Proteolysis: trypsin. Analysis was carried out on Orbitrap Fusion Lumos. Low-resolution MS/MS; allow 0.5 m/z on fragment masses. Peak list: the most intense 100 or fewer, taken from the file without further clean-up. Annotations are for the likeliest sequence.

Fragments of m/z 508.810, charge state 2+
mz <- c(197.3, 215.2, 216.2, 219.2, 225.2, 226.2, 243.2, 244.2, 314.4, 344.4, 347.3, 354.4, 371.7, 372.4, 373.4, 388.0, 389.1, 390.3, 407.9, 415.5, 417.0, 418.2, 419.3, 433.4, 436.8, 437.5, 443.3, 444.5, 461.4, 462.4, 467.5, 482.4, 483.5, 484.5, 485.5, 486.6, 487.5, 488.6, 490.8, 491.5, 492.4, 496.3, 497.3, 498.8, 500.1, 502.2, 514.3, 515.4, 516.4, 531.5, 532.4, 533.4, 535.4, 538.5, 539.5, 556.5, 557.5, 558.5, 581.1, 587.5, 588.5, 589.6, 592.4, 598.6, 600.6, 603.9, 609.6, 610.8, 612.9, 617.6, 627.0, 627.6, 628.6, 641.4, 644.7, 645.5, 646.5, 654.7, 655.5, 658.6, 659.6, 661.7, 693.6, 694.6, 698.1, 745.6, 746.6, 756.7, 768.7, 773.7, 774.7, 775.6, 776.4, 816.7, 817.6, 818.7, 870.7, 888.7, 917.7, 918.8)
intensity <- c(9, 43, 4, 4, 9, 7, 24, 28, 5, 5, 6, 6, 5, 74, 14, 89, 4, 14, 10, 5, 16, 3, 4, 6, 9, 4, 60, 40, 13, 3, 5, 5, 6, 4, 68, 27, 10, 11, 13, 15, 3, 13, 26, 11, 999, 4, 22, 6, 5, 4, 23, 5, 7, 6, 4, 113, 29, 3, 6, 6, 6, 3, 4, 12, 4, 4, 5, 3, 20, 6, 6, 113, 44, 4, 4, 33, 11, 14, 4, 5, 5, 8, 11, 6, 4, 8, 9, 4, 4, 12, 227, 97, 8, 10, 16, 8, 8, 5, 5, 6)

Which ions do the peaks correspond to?
244.2,y(2) +PK
485.5,y(4) +LK
556.5,y(5) +A
627.6,y(6) +A
774.7,y(7) +F
388.0,y(7)^2
243.2,b(2) +EI
532.4,b(5) +FAA
645.5,b(6) +L
443.3,b(4)-H2O
514.3,b(5)-H2O
215.2,a(2)
500.1,parent-H2O^2
486.6,y(4) iso1
515.4,b(5)-H2O iso1
533.4,b(5) iso1
557.5,y(5) iso1
628.6,y(6) iso1
646.5,b(6) iso1
775.6,y(7) iso1

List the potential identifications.
EIFAALKPK
Estimated confidence: near certain, 99%

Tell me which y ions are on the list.
y2, y4, y5, y6 and y7.

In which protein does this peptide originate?
Ketol-acid reductoisomerase, chloroplastic (SELMODRAFT_157966, D8SSR5), residues 134 to 142 (shared; other genes: 1).

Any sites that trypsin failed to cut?
Count: 0.